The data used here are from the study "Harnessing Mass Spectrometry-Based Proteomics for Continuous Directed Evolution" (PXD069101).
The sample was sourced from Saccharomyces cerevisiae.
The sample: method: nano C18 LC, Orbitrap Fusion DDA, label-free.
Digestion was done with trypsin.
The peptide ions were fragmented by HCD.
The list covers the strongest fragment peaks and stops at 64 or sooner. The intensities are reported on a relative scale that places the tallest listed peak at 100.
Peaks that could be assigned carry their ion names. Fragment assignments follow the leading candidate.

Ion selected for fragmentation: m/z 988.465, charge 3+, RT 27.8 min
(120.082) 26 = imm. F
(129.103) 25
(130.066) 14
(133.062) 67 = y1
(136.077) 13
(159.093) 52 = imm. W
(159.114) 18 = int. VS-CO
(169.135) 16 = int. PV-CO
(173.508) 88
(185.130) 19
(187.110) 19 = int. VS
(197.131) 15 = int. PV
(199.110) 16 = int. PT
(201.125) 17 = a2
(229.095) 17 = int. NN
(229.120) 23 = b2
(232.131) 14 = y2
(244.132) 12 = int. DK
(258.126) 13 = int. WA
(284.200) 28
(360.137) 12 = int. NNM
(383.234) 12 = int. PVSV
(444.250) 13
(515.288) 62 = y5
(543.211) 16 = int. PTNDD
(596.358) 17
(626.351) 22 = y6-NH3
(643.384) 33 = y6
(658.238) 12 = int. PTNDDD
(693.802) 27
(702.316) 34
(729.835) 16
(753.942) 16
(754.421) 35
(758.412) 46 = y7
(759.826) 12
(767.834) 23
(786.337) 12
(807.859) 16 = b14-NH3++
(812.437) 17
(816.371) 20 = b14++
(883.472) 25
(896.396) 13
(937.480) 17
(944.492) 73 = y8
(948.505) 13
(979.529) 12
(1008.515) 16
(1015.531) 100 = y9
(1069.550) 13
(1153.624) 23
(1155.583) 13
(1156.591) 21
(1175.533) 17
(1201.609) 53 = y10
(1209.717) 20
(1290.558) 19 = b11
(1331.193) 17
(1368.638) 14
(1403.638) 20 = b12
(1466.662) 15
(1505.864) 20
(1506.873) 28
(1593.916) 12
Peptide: LDPTNDDDKEFINNMWAWDKPVSVN
Conf.: confident
Alternative assignments: none close
PTMs: none; Share of listed intensity explained: 54%; Bonds covered: 12 of 24; From protein: Elongation factor 1-gamma 1 (CAM1, P29547); Peptide ends: one end was not made by the enzyme; Order not fixed by the main ion series: L1-D2, P3-F11, P21-S23